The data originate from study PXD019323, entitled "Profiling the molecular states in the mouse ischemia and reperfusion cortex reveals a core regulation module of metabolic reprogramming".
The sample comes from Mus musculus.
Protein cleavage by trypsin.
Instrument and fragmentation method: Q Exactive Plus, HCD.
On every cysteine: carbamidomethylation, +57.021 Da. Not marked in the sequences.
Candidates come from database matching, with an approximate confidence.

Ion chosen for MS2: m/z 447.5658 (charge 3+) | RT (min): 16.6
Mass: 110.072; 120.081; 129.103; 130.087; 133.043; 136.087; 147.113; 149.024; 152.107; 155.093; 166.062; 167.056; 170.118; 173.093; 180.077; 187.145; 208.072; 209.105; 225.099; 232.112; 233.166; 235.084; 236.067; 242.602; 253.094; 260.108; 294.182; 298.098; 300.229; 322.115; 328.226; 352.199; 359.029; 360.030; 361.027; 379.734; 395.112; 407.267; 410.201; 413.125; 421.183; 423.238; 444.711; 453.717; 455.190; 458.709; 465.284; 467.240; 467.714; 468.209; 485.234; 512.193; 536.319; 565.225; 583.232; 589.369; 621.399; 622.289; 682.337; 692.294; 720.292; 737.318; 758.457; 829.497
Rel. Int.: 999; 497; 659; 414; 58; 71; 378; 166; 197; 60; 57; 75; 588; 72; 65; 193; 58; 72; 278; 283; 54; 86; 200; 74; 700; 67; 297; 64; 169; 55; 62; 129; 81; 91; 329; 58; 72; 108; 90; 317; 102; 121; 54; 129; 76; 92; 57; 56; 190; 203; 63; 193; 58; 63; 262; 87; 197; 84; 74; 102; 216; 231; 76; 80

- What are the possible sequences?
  {"DHCVAHK[+86.0368]LFK": "highly likely, 90%"}

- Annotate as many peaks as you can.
  110.07	imm H
120.08	imm F
129.10	y1-H2O
130.09	y1-NH3
133.04	imm C(cam)
147.11	y1
209.11	internal-AH
225.10	a2
232.11	internal-CV-CO
235.08	b2-H2O
253.09	b2
260.11	internal-CV
294.18	y2
298.10	internal-HC
300.23	internal-K[+86.0368]L-CO
328.23	internal-K[+86.0368]L
352.20	internal-HK[+86.0368]
379.73	y5^2
395.11	b3-H2O
407.27	y3
413.13	b3
423.24	internal-AHK[+86.0368]
458.71	b7-H2O^2
465.28	internal-HK[+86.0368]L
467.71	b7^2
512.19	b4
536.32	internal-AHK[+86.0368]L
565.23	b5-H2O
583.23	b5
621.40	y4
692.29	a6
720.29	b6
758.46	y5
829.50	y6